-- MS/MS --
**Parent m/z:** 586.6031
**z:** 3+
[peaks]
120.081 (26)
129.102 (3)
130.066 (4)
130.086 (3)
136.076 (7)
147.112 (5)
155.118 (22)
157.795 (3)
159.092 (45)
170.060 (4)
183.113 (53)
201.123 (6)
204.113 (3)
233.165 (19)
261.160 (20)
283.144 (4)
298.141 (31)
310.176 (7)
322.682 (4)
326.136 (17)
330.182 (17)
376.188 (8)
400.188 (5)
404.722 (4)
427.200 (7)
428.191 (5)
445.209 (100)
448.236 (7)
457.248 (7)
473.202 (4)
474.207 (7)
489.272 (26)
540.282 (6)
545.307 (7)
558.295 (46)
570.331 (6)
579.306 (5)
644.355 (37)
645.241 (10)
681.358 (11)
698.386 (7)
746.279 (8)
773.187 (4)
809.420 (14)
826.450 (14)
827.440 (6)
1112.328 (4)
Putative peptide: DPSC(+57.02)NATWQQLFYK
Chance of being right: 0.99
Mods: carbamidomethylation on C4; Calculated monoisotopic mass: 1756.7879 Da; Mass error: -0.2 ppm; Backbone bonds with an ion: 8 of 13; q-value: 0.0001; Protein's organism: Trichoplusia ni; Neutral mass: 1756.787 Da; Stretches of unproven order: D1-A6
Ions assigned:
y1 147.112
y2 310.176
y3 457.248
y4 570.331
y5 698.386
y6 826.450
b6 645.241
b7 746.279
y1-H2O 129.102
y1-NH3 130.086
y5-NH3 681.358
y6-NH3 809.420
imm. F 120.081
imm. Y 136.076
imm. W 159.092

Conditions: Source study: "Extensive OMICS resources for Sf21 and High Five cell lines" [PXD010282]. The study covers Spodoptera frugiperda and Trichoplusia ni. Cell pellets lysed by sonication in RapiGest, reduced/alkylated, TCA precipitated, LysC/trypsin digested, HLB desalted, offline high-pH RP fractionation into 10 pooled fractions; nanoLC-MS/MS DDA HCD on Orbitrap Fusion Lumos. Sample details: strain: High Five; material: cells; extract: tryptic peptides, high pH reversed-phase prefractionated; method: MaxQuant Andromeda peak list, HCD FTMS. Enzymatic digestion was performed using trypsin. Where isotope peaks gave a fragment's charge, it was converted to its singly charged m/z.